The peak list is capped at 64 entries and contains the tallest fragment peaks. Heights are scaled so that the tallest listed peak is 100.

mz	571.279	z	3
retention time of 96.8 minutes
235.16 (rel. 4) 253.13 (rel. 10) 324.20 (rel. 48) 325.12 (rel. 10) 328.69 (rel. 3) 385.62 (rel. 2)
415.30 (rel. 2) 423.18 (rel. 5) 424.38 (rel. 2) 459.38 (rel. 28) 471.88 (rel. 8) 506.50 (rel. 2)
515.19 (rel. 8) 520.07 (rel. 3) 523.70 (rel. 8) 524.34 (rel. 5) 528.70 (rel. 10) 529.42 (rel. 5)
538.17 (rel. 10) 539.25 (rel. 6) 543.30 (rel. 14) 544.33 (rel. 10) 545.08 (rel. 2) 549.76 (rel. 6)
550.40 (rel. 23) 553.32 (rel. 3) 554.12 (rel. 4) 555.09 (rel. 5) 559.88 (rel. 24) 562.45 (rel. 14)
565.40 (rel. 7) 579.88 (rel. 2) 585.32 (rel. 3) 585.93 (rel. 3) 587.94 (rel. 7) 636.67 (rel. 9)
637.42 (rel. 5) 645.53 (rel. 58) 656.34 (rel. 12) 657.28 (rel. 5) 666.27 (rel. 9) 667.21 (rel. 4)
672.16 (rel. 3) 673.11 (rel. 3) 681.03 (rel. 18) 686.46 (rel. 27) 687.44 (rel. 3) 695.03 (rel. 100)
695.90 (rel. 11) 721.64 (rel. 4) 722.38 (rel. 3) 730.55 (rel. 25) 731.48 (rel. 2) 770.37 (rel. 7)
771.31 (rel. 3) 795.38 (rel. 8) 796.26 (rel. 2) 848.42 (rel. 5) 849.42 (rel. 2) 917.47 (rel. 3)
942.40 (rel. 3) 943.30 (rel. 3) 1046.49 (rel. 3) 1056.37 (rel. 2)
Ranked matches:
  [TMT6plex]-NAQLNM[Oxidation]EQDVAPH (99%)
Elemental formula: C68[13C]4H115N20[15N]O25S
Explained intensity: 59%
Source protein: Nicotinamide phosphoribosyltransferase (Nampt, Q80Z29)
Residues: 479-491
Species: Rattus norvegicus
Neutral mass: 1710.815 Da
Stretches of unproven order: N1-A2, P12-H13
Peak assignments: 235.16 y2-H2O, 253.13 y2, 324.20 y3, 415.30 b2, 423.18 y4, 459.38 b6²⁺, 471.88 y8²⁺, 528.70 y9²⁺, 538.17 y5, 543.30 b3, 585.32 y10²⁺, 587.94 b8²⁺, 645.53 b9²⁺, 656.34 b4, 657.28 b4 13C, 666.27 y6, 667.21 y6 13C, 695.03 b10²⁺, 730.55 b11²⁺, 795.38 y7, 796.26 y7 13C, 917.47 b6, 942.40 y8, 943.30 y8 13C, 1046.49 b7, 1056.37 y9

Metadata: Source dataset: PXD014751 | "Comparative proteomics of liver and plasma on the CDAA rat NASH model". The sample was taken from Rattus norvegicus. Sample details: strain: Han Wistar (RjHan:WI); time: 12 weeks on diet; diet: CDAA and CSAA animals mixed in one TMT plex. Digestion was done with trypsin. Note that the data were acquired on Orbitrap Fusion Lumos with CID fragmentation. Low-resolution MS/MS; allow 0.5 m/z on fragment masses.